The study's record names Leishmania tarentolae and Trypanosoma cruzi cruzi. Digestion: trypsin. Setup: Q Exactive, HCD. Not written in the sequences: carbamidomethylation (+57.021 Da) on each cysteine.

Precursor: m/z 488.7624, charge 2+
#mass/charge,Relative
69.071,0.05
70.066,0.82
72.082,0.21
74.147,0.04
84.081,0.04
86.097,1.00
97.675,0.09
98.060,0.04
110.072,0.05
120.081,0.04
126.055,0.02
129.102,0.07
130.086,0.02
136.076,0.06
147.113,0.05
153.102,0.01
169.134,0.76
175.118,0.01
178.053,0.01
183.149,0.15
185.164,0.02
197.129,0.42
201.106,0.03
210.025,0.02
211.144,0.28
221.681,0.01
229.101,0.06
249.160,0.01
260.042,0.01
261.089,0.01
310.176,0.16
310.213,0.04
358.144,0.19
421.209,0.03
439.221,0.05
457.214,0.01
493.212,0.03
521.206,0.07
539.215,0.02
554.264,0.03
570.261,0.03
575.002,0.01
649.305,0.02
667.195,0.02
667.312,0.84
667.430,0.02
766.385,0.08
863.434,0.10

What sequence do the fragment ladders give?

From precursor m/z 488.7624 and charge 2+, the neutral mass comes to 975.510 Da.

y series, read from the C-terminus, beginning at water plus a proton (19.018):
y1 147.113: +128.095 = K
y2 310.176: +163.063 = Y
y3 439.221: +129.045 = E
y4 570.261: +131.040 = M
y5 667.312: +97.051 = P
y6 766.385: +99.073 = V
y7 863.434: +97.049 = P
From the last y ion to the whole peptide (MH+): 113.08 = L/I

b series, reading in from the N-terminus, initial value a proton (1.007):
b2 211.144: +210.137 = maybe L/I + P; order not shown
b3 310.213: +99.069 = V

The spectrum matches IPVPMEYK, whose calculated mass is 975.510 Da. The mass differences alone cannot distinguish L from I.

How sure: near certain
Peak identities: 86.097 imm L/I; 667.312 y5; 70.066 imm P; 169.134 int PV-CO; 197.129 int PV; 211.144 b2; 72.082 imm V; 358.144 int PME; 310.176 y2; 183.149 a2; 863.434 y7; 766.385 y6; 129.102 y1-H2O; 521.206 int PMEY; 229.101 int PM; 136.076 imm Y; 439.221 y3; 147.113 y1; 310.213 b3; 84.081 imm K-NH3; 421.209 y3-H2O; 570.261 y4; 554.264 int PVPME; 201.106 int PM-CO; 130.086 y1-NH3; 649.305 y5-H2O; 261.089 int ME; 457.214 int VPME